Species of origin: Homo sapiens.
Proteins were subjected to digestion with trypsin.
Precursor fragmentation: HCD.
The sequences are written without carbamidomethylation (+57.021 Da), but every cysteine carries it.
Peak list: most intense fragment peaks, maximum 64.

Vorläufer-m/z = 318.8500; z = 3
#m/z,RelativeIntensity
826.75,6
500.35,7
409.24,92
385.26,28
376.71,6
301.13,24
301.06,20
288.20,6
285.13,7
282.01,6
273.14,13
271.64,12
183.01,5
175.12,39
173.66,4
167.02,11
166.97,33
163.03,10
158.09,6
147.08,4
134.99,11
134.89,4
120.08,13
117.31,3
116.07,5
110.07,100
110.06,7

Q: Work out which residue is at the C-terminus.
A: Arginine, R.

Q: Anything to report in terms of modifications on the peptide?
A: Nope.

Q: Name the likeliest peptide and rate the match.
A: {"HFREPIR": 0.90}

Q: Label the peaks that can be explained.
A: 175.12 -> y1 +R; 288.20 -> y2 +I; 385.26 -> y3 +P; 409.24 -> y6(2+) +FRE; 285.13 -> b2 +HF; 158.09 -> y1-17; 110.07 -> imm. H; 120.08 -> imm. F

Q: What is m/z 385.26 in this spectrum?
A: The ion y3 accounts for m/z 385.26: the last 3 residues (PIR), charge 1+.

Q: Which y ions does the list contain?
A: y1, y2, y3 and y6.

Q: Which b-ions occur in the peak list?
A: b2.